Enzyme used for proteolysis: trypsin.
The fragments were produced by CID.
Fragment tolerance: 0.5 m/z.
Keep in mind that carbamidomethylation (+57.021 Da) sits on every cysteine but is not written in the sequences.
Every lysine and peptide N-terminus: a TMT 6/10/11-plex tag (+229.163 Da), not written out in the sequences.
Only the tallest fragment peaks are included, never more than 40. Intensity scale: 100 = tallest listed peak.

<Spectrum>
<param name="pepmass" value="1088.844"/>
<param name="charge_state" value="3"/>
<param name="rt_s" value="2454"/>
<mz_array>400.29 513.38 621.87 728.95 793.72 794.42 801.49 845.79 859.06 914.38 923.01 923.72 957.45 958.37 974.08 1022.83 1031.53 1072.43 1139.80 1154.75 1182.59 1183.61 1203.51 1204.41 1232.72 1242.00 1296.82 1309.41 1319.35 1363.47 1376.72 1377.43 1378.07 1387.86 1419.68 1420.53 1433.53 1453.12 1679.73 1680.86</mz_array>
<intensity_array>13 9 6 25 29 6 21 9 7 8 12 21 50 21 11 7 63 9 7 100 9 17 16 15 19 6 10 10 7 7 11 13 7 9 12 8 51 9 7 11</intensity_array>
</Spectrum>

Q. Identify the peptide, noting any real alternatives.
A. IQRPSTTQEGEEMETDMDGVQCIPQR
Match confidence: 0.99
Not ruled out: none found

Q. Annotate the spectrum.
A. 1154.75 (b_18++) | 1031.53 (b_16++) | 1433.53 (b_23++) | 957.45 (y_8) | 793.72 (b_12++ or b_5-H2O) | 728.95 (b_11++) | 801.49 (y_6) | 958.37 (y_8 isotope) | 923.72 (b_14++) | 1232.72 (b_20++) | 1203.51 (y_10) | 1204.41 (y_10 isotope) | 400.29 (y_3) | 1419.68 (y_12) | 974.08 (b_15++) | 1376.72 (b_22++) | 1296.82 (b_21++) | 1453.12 (y_25-NH3++ or y_25-H2O++) | 513.38 (y_4) | 1072.43 (y_9) | 1420.53 (y_12 isotope) | 914.38 (b_14-H2O++) | 1679.73 (y_14) | 1319.35 (y_23++) | 859.06 (b_13++) | 794.42 (b_5-NH3)

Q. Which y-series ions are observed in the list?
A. y3, y4, y6, y8, y9, y10, y12, y14 and y23.

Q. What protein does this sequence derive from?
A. E3 ubiquitin-protein ligase HUWE1 (Huwe1, Q7TMY8, Mus musculus), residues 479 to 504.

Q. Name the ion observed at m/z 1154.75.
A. The peak at m/z 1154.75 is b_18++: the first 18 residues (IQRPSTTQEGEEMETDMD), charge 2+.